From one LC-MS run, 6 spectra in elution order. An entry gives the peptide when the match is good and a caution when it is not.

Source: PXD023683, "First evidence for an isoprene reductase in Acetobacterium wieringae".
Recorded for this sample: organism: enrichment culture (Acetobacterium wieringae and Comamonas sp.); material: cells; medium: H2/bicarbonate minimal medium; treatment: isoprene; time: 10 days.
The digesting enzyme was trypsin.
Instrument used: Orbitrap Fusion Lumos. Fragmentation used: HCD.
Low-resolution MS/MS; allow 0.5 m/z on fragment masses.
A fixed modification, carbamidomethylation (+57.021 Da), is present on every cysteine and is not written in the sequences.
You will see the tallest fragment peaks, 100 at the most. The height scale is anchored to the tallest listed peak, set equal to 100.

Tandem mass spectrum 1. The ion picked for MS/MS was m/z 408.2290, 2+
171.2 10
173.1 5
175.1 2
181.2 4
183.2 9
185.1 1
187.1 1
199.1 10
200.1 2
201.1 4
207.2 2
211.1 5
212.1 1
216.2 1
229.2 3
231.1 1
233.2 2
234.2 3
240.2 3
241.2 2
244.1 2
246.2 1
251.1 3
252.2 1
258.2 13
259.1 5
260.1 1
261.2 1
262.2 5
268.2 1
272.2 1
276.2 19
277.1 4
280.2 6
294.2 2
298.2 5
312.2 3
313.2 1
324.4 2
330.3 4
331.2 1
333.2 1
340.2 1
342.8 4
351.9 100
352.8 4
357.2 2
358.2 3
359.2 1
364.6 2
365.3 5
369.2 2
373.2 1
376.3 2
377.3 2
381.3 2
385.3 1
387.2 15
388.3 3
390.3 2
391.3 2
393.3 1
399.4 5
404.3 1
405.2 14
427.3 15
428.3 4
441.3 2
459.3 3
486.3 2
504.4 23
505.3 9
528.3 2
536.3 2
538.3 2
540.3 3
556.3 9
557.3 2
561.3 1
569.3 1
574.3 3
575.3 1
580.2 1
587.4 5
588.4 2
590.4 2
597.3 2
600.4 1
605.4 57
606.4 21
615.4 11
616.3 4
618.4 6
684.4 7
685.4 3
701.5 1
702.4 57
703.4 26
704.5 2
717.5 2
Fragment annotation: a2 at 183.2; b2 at 211.1; y2-H2O at 258.2; y2 at 276.2; b3-H2O at 294.2; b3 at 312.2; y6(2+) at 351.9; y3-H2O at 387.2; y3 at 405.2; y4 at 504.4; y4+i at 505.3; b5 at 540.3; y5-H2O at 587.4; y5 at 605.4; y5+i at 606.4; y6-H2O at 684.4; y6 at 702.4; y6+i at 703.4
Likeliest peptide: LPTVEEK [85%]; none of these [15%]
Order not shown by the fragments: E6-K7

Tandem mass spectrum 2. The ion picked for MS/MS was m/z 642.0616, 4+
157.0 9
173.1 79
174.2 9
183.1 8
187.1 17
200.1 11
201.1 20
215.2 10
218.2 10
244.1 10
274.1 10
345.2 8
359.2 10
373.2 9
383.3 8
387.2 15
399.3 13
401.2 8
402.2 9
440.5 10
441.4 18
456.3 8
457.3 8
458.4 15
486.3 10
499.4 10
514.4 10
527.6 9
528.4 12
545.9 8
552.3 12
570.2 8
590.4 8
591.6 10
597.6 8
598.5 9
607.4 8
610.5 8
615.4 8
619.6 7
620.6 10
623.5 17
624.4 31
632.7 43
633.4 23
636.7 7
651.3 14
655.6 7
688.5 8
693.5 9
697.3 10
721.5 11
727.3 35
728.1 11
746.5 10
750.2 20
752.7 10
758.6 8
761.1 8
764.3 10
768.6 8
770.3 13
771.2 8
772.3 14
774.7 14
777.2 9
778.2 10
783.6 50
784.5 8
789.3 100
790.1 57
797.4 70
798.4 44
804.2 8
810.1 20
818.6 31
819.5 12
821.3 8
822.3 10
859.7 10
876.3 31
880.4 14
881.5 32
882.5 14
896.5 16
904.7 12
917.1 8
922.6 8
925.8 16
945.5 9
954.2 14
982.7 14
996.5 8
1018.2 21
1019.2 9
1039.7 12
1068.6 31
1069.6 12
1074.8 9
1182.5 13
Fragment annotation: -
Likeliest peptide: no confident match

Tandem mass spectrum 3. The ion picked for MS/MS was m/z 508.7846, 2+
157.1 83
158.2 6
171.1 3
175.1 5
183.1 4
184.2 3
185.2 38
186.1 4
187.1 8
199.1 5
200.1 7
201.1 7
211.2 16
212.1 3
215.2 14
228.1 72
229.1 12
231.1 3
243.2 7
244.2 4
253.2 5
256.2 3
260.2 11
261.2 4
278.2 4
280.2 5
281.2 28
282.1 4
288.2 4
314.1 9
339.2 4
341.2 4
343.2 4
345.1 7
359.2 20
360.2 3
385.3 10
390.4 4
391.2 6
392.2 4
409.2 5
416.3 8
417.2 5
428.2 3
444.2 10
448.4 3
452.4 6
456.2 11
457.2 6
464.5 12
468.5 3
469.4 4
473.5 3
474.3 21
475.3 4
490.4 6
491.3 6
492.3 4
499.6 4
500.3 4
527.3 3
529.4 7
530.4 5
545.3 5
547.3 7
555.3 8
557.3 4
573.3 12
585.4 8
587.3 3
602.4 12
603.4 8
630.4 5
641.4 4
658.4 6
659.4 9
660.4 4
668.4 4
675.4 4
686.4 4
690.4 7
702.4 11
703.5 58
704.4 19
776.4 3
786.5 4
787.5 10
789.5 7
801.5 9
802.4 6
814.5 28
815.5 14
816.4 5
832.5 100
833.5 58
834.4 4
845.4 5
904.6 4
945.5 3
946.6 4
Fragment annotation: a2 at 157.1; b2 at 185.2; y2-NH3 at 243.2; y2 at 260.2; b3 at 314.1; y3 at 359.2; y3+i at 360.2; y8-H2O(2+) at 464.5; y4 at 474.3; y4+i at 475.3; y5-NH3 at 585.4; y5 at 602.4; b6-NH3 at 641.4; b6 at 658.4; y6-NH3 at 686.4; y6 at 703.5; y6+i at 704.4; y7-H2O at 814.5; y7 at 832.5; y7+i at 833.5; y8 at 945.5
Likeliest peptide: ALETQDVIK [95%]
Order not shown by the fragments: I8-K9

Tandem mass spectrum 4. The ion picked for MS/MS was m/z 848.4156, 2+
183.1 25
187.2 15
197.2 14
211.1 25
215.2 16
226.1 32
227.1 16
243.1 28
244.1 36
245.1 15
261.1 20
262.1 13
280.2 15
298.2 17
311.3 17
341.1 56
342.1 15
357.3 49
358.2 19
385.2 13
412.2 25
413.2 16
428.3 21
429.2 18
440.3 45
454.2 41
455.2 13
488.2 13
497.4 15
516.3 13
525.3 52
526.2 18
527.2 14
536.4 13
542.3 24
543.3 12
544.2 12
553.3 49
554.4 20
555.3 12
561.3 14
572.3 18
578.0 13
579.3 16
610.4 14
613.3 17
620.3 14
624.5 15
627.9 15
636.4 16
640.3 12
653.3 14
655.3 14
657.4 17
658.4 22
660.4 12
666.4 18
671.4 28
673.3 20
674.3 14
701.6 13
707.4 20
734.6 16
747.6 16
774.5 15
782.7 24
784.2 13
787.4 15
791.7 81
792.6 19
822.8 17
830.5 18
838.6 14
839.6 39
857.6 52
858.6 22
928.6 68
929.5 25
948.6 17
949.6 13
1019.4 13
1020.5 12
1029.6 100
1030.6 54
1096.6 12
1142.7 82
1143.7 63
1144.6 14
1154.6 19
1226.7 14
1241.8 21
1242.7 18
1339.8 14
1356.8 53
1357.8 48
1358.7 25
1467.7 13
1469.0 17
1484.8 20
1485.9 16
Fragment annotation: -
Likeliest peptide: not identified

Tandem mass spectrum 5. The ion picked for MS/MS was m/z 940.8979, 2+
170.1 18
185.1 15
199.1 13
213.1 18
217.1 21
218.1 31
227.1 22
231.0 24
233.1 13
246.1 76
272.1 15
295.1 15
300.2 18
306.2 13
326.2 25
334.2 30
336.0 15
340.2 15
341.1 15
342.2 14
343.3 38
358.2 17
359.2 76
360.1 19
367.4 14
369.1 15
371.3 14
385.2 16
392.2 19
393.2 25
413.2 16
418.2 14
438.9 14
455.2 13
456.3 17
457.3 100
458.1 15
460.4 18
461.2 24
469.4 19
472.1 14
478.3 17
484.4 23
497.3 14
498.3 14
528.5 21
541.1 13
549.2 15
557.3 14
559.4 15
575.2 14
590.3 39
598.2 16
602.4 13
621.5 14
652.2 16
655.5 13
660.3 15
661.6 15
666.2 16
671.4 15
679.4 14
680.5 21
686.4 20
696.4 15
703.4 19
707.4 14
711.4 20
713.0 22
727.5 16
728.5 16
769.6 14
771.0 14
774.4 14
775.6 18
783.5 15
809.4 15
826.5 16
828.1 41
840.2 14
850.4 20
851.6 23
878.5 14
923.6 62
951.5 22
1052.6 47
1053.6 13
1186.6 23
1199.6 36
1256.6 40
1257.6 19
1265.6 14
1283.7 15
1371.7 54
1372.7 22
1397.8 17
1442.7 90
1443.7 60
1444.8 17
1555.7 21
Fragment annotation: -
Likeliest peptide: not identified

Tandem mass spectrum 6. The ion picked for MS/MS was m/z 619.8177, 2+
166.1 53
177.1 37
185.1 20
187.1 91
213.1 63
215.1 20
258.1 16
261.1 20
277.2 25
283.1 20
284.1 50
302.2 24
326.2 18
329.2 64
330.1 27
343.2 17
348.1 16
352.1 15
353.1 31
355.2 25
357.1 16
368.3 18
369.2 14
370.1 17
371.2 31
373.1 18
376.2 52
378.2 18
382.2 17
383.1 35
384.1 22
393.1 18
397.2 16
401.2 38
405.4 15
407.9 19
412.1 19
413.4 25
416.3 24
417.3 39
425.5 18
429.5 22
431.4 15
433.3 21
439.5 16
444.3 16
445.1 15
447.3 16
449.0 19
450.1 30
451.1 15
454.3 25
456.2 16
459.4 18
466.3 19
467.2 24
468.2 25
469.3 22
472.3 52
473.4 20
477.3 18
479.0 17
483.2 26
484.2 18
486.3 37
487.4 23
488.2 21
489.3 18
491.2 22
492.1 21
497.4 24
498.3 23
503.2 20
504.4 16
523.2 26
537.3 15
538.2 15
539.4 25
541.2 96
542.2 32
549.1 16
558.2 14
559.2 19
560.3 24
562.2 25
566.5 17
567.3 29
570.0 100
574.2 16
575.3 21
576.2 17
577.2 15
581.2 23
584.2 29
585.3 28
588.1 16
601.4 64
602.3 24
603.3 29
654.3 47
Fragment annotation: y1 at 166.1; a2 at 187.1; b2 at 215.1; b3-H2O at 284.1; b3 at 302.2; y2 at 329.2; b4 at 401.2; b5-H2O at 454.3; b5 at 472.3; b5+i at 473.4; y4 at 541.2; y4+i at 542.2; b6-H2O at 567.3; y5 at 654.3
Likeliest peptide: DVSVALLPDYF [99%]
Order not shown by the fragments: D1-V2, P8-D9